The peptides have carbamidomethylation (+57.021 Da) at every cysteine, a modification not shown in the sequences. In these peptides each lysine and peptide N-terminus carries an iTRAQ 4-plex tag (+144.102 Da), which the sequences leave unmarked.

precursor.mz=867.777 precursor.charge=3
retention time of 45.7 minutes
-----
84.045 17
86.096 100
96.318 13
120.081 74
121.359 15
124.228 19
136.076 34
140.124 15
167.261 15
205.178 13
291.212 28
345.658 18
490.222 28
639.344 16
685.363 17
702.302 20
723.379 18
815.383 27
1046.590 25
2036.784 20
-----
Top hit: TEDPDLPAFYFDPLINPISHR 0.60
Precursor neutral mass: 2600.309 Da
Peak labels: imm. L/I = 86.096, imm. F = 120.081, imm. Y = 136.076, b3 = 490.222, b6 = 815.383, b5 = 702.302, y6 = 723.379, imm. E-H2O = 84.045

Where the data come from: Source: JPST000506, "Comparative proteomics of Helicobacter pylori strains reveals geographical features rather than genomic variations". Conditions of this sample: organism: Helicobacter pylori. The enzyme used for digestion was trypsin.